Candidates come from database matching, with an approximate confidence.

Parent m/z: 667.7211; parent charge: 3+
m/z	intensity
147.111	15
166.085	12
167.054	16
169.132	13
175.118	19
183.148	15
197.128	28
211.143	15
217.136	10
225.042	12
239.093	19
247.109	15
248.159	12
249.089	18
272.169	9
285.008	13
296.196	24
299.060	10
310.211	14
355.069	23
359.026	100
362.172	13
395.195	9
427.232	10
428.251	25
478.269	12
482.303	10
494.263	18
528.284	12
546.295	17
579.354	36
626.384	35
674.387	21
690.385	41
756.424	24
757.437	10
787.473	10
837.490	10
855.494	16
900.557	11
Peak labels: b7+ (756.42) | int(PVV) (296.20) | y6+ (674.39) | b2+ (249.09) | b5+ (546.30) | b8+ (855.49) | y1+ (147.11) | int(PIV) (310.21) | b3+ (362.17) | b5-H2O+ (528.28) | y4+ (478.27) | y2+ (248.16) | y8+ (900.56) | y7+ (787.47) | b8-H2O+ (837.49) | int(PVVM) (427.23)
Best hit: M[+15.9949]TILAPIVM[+15.9949]VLLPVVMTK
P(correct): 0.90
Alternative assignments: M[+15.9949]TILAPIVMVLLPVVM[+15.9949]TK - 0.10
Modified residues: oxidation on M1 and oxidation on M9 | Elemental formula: C92H165N19O23S3 | Mass error: -3.7 ppm | Matched intensity: 32% | Backbone bonds with an ion: 11 of 17 | Neutral mass: 2000.141 Da | Order not shown by the fragments: M1-T2, L4-A5, P6-I7, M9-V10, P13-V14, V15-M16

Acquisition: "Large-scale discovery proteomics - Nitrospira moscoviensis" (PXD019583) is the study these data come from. The biological material was derived from Nitrospira moscoviensis. The protein sample was treated with trypsin for digestion. Acquisition was done on Q Exactive.